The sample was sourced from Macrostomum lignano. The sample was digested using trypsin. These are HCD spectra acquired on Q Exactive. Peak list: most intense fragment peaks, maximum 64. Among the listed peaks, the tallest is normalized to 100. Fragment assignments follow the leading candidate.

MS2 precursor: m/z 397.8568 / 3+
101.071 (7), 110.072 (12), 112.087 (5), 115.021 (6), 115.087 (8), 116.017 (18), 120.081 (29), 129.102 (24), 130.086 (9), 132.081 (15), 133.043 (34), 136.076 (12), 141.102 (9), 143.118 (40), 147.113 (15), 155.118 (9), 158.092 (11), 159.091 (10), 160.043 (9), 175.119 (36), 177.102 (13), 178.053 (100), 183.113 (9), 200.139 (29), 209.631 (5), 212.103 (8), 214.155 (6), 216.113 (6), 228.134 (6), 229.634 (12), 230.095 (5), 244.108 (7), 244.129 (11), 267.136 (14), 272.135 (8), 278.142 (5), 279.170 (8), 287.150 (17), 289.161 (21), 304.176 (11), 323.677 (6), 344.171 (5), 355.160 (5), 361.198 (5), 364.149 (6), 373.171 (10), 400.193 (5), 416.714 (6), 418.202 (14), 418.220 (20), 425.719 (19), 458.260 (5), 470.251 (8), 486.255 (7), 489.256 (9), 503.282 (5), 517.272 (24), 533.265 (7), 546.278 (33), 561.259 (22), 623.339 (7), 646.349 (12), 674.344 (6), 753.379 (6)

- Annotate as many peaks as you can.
    175.119 y(1) +R
  361.198 y(2) +W
  418.220 y(3) +G
  489.256 y(4) +A
  546.278 y(5) +G
  244.129 b(2) +KD
  373.171 b(3) +E
  486.255 b(4) +I
  158.092 y(1)-NH3
  344.171 y(2)-NH3
  355.160 b(3)-H2O
  458.260 a(4)
  112.087 imm(R-NH3)
  133.043 imm(C(cam))
  159.091 imm(W)

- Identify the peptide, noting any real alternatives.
  KDEIC[Carbamidomethyl]GAGWR
How sure: near certain
Alternative assignments: -
Another precursor seems to contribute: FRPC[Carbamidomethyl]IVENR (3+), giving y(2) 289.161, b(2) 304.176, y(3) 418.202, y(4) 517.272, b(4) 561.259, b(5) 674.344